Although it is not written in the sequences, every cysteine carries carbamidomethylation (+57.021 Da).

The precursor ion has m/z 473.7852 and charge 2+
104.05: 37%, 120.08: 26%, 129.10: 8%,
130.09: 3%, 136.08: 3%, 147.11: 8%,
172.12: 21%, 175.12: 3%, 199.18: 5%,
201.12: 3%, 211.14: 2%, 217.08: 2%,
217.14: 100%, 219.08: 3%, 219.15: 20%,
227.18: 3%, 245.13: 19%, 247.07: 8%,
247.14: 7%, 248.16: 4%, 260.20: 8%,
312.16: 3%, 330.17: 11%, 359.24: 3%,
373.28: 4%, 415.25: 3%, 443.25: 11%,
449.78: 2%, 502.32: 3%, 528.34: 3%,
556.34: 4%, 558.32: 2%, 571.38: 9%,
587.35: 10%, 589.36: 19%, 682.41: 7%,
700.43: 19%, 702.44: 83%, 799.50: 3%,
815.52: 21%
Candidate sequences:
1) MILSELLK, probability 0.99
Monoisotopic mass: 945.5569 Da
Mass error: -1.1 ppm
Share of listed intensity explained: 68%
Backbone bonds with an ion: 7 of 7
Measured neutral mass: 945.556 Da
Order not shown by the fragments: none
Annotation: 217.14 a2, 702.44 y6, 104.05 M immonium, 815.52 y7, 589.36 y5, 245.13 b2, 443.25 internal ILSE, 330.17 internal LSE, 260.20 y2, 147.11 y1, 129.10 y1-H2O, 199.18 internal IL-CO, 373.28 y3, 502.32 y4, 201.12 internal LS, 312.16 internal LSE-H2O, 130.09 y1-NH3, 227.18 internal IL, 217.08 internal SE

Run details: The proteins underwent trypsin digestion. Fragmentation was carried out by HCD, with Orbitrap Exploris 480 as the instrument.